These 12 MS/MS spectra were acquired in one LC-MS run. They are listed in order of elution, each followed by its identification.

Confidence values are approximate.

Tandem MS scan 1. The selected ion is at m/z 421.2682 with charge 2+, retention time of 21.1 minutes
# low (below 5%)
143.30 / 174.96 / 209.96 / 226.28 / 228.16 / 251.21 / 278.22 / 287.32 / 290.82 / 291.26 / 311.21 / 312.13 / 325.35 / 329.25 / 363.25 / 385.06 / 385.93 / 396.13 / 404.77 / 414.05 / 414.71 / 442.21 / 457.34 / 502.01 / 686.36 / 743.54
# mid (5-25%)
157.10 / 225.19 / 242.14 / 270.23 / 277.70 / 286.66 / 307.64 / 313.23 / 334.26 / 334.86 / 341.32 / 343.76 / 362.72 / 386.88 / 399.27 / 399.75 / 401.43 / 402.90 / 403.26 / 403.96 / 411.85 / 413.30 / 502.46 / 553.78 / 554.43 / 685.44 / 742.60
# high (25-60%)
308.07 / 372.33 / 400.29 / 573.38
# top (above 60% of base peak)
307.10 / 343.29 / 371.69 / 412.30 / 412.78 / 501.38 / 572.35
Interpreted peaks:
* 400.29 = y3
* 501.38 = y4
* 251.21 = y4^2
* 572.35 = y5
* 685.44 = y6
* 343.29 = y6^2
* 742.60 = y7
* 371.69 = y7^2
* 270.23 = b3
* 341.32 = b4
* 442.21 = b5
* 554.43 = y5-H2O
* 277.70 = y5-H2O^2
* 313.23 = a4
* 334.26 = b7^2 or y6-H2O^2
* 412.30 = parent-H2O^2
* 401.43 = y3 13C
* 573.38 = y5 13C
* 686.36 = y6 13C
* 743.54 = y7 13C
Candidate: VGIATPKR
Estimated confidence: secure
Chemical formula: C37H68N12O10

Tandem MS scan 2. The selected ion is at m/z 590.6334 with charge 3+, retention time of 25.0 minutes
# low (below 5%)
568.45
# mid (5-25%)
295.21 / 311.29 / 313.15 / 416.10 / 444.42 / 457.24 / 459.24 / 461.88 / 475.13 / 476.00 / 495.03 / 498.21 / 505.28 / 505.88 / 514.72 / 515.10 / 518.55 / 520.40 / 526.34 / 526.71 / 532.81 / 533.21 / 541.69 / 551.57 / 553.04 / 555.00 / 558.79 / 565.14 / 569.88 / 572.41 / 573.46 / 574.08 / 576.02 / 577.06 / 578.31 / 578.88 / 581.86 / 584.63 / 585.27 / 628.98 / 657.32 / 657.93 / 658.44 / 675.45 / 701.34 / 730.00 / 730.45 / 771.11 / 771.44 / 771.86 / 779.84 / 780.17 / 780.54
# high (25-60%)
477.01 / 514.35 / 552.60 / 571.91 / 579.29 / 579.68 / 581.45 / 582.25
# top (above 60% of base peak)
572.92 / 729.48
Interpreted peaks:
* 628.98 = y12^2
* 657.32 = y13^2
* 701.34 = y14^2
* 729.48 = y15^2
* 779.84 = y16^2
* 313.15 = b3
* 457.24 = b5
* 514.35 = b6
* 295.21 = b3-H2O
Candidate: NPTGSGPQSVDRADAVAK
Estimated confidence: probable
Chemical formula: C72H120N24O28

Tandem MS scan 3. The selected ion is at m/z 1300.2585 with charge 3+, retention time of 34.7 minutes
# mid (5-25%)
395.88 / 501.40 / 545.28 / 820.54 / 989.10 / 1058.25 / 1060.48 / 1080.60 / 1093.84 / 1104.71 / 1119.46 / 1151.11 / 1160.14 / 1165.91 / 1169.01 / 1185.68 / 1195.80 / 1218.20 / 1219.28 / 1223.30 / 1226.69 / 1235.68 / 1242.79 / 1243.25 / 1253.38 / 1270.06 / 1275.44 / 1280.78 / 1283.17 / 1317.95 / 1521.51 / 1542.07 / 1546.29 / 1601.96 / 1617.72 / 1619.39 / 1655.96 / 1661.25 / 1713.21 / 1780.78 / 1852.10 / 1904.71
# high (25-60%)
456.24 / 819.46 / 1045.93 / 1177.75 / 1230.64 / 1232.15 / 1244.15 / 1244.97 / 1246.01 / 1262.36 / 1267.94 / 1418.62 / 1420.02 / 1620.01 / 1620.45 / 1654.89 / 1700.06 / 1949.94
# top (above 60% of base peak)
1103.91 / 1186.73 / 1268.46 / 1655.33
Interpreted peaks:
* 501.40 = y4
* 819.46 = y8
* 1235.68 = y12
* 1617.72 = y16
* 1904.71 = y19
* 1060.48 = y21^2
* 1218.20 = y24^2
* 1268.46 = y25^2
* 1619.39 = y32^2
* 1654.89 = y33^2
* 1420.02 = b29^2
* 1700.06 = b35^2
* 1230.64 = b13-H2O
* 989.10 = b20-H2O^2
* 1103.91 = y33^3 or b22-H2O^2
* 820.54 = y8 13C
Candidate: VSTTSDAPTSDSVDTSIDKSTEGSSHASSEISGSSPQEK
Estimated confidence: probable
Chemical formula: C155H252N44O73

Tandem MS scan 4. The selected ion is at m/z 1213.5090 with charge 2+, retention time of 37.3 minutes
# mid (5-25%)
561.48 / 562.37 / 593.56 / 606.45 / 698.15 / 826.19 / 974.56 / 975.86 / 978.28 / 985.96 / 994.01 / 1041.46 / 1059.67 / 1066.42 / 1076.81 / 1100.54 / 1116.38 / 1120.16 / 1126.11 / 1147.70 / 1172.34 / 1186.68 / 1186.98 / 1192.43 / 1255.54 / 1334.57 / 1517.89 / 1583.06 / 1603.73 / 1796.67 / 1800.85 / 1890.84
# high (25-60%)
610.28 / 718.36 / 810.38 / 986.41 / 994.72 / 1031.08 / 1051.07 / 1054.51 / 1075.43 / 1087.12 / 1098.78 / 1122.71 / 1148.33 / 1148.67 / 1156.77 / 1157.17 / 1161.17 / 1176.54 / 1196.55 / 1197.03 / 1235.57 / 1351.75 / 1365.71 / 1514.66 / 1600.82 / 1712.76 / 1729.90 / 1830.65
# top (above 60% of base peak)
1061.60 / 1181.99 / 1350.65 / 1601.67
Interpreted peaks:
* 561.48 = y5
* 974.56 = y9
* 1061.60 = y10
* 1148.67 = y11
* 1235.57 = y12
* 1350.65 = y13
* 1600.82 = y15
* 1031.08 = y19^2
* 698.15 = b6
* 826.19 = b7
* 1365.71 = b12
* 610.28 = b5-NH3
* 1059.67 = b9-NH3
* 1351.75 = y13 13C
Candidate: YDSFNAQSYDSSSNNNASETPK
Estimated confidence: probable
Chemical formula: C100H144N28O43

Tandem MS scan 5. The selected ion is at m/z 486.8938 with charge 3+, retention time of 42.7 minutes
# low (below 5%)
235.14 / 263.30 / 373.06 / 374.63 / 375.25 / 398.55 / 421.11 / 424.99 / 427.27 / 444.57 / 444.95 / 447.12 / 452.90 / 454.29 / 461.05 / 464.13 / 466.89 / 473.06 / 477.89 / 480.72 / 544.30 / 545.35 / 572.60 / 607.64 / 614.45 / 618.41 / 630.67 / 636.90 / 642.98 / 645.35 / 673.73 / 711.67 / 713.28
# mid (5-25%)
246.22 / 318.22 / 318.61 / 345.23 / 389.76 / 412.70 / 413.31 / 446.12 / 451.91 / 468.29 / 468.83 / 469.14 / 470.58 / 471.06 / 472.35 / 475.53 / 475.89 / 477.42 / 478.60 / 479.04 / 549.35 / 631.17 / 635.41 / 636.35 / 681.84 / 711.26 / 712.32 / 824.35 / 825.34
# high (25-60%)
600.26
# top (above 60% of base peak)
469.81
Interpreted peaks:
* 246.22 = y2
* 635.41 = y5
* 318.22 = y5^2
* 711.26 = b6
* 824.35 = b7
* 412.70 = b7^2
* 636.35 = y5 13C
* 825.34 = b7 13C
Candidate: HDDVDEIFNQAR
Estimated confidence: secure
Chemical formula: C61H91N19O23

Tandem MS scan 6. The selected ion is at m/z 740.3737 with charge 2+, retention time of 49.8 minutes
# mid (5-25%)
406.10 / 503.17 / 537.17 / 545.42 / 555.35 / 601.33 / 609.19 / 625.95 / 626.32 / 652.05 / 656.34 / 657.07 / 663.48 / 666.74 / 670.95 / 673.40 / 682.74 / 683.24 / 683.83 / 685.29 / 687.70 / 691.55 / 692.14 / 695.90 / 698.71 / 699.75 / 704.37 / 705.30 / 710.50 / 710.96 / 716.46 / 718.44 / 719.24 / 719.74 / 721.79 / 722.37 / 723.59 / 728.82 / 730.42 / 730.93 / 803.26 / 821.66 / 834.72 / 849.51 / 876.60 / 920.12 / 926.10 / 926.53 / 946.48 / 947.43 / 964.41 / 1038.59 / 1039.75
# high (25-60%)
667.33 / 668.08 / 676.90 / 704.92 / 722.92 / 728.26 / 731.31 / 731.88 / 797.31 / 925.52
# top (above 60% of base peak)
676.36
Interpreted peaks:
* 710.50 = y6
* 797.31 = y7
* 925.52 = y8
* 1038.59 = y9
* 676.36 = y12^2
* 704.92 = y13^2
* 555.35 = b6
* 683.24 = b7
* 537.17 = b6-H2O
* 731.31 = parent-H2O^2
* 1039.75 = y9 13C
Candidate: AGPSELQSFSESLK
Estimated confidence: probable
Chemical formula: C64H102N16O24

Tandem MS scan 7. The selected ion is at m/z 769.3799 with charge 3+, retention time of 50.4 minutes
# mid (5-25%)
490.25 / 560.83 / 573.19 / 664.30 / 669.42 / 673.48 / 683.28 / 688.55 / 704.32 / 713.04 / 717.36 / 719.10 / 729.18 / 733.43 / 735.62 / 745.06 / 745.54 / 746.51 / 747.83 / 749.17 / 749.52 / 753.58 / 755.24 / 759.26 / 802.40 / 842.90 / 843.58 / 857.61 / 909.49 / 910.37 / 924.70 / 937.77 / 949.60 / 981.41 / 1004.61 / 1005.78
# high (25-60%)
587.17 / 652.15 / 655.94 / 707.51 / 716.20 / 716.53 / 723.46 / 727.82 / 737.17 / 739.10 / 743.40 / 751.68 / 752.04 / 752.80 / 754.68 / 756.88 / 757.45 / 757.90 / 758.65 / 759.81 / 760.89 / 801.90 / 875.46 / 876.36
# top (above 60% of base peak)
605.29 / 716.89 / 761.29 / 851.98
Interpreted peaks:
* 490.25 = y5
* 605.29 = y6
* 704.32 = y7
* 761.29 = y8
* 875.46 = y10
* 652.15 = b12^2
* 716.53 = b13^2
* 745.06 = b14^2
* 801.90 = b16^2
* 937.77 = b19^2
* 1004.61 = y20^2 or y11
Candidate: VAQHYGLFTTALEGGGVDGSGNR
Estimated confidence: probable
Chemical formula: C99H152N30O34

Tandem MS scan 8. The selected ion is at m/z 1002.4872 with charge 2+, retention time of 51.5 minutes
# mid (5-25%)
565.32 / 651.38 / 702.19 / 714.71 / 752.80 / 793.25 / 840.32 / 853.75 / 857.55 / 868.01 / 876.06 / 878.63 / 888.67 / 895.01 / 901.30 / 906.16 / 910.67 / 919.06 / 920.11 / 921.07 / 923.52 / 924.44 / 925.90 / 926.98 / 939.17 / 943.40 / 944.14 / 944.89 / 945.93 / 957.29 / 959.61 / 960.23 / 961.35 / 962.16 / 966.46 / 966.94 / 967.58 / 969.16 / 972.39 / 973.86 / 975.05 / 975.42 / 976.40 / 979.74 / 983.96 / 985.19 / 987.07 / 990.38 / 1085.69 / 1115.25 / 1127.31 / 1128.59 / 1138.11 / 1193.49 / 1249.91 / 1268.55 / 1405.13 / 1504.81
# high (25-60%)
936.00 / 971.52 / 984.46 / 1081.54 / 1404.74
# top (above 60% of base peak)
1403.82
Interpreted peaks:
* 651.38 = y6
* 984.46 = y9
* 1081.54 = y10
* 1403.82 = y14
* 1504.81 = y15
* 895.01 = y18^2
* 923.52 = b10
* 966.46 = y9-H2O
* 924.44 = b10 13C
* 1404.74 = y14 13C
Candidate: SQNGLTPGPAPGFENFAGSR
Estimated confidence: probable
Chemical formula: C87H130N26O29

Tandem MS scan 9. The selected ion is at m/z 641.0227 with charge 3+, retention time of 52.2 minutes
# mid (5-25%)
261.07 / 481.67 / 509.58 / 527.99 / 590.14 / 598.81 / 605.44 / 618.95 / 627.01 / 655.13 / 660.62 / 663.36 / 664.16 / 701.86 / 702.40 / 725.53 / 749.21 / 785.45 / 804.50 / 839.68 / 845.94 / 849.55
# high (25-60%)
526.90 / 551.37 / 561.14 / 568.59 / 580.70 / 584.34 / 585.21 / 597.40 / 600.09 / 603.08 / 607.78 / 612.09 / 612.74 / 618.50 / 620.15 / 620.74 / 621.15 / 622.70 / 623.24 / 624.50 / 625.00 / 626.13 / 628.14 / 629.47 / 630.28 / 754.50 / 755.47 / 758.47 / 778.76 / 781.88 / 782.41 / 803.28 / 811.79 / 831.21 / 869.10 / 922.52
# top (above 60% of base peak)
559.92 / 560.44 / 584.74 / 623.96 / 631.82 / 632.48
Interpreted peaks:
* 568.59 = y5
* 754.50 = y7
* 559.92 = y11^2
* 869.10 = y17^2
* 803.28 = b8
* 584.74 = b12^2
* 839.68 = b17^2
* 785.45 = b8-H2O
Candidate: IASEISMAPPAVVSQPVPK
Estimated confidence: probable
Chemical formula: C86H145N21O26S

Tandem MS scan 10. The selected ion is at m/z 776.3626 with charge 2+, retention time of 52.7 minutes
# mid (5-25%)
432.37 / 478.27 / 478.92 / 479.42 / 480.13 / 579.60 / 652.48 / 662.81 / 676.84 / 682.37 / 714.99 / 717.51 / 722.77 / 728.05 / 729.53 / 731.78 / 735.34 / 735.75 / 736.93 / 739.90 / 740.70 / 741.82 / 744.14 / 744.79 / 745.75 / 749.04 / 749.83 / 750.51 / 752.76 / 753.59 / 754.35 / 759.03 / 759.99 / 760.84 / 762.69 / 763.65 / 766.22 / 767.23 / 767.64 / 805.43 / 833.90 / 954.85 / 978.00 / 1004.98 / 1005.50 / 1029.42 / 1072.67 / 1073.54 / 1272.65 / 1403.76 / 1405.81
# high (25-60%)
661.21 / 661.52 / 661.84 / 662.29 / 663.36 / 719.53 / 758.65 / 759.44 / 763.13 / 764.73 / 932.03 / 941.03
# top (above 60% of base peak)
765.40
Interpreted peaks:
* 663.36 = y5
* 1005.50 = y8
* 719.53 = y12^2
* 662.29 = b6
* 1272.65 = y11-H2O
* 767.64 = parent-H2O^2
Candidate: NFADVDNLENC(cam)IK
Estimated confidence: probable
Chemical formula: C65H102N18O24S

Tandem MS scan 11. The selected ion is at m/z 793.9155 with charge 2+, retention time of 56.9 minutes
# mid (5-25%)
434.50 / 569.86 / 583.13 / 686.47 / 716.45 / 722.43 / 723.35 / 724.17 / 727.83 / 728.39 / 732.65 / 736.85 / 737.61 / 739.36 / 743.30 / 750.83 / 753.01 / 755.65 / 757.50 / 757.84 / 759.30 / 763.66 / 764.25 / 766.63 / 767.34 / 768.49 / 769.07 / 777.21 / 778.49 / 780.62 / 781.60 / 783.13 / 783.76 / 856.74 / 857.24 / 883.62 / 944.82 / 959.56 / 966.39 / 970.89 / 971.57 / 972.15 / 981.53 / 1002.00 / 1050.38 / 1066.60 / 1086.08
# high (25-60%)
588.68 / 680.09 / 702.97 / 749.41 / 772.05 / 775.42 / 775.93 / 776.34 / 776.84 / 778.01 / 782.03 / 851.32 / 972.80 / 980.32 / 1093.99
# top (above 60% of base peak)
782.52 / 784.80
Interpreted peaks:
* 716.45 = y6
* 784.80 = parent-H2O^2
Candidate: LYGDHGLDVTDLIR
Estimated confidence: probable
Chemical formula: C70H111N19O23

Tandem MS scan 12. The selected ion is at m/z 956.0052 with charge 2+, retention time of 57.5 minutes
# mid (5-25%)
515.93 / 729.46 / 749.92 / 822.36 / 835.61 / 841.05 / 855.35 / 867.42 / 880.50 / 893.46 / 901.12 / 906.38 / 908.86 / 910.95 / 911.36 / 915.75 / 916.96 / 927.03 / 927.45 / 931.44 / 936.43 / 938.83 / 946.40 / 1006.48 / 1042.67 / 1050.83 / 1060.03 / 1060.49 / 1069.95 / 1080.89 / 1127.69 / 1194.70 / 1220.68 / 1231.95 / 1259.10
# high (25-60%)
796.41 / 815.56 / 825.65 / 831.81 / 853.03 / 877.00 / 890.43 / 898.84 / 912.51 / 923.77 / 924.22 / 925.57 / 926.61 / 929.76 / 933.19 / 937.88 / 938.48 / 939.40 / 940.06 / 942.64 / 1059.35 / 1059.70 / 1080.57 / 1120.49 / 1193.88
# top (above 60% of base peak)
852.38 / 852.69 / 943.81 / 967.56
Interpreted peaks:
* 852.38 = y8
* 967.56 = y9
* 1080.57 = y10
* 1193.88 = y11
* 1059.35 = b10
* 1194.70 = y11 13C
Candidate: FGDNVGQLLDPSHASILK
Estimated confidence: probable
Chemical formula: C85H135N23O27

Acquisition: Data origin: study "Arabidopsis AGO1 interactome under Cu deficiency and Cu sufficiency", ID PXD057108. The sample is from Arabidopsis thaliana. The sample: strain: Col-0; material: seedlings; time: 12 days growth; extract: Strep-Tactin affinity purification of TST-AGO1 complexes. The proteins underwent trypsin digestion. Mass spectrometer Orbitrap Fusion, fragmentation CID. Fragment tolerance: 0.5 m/z.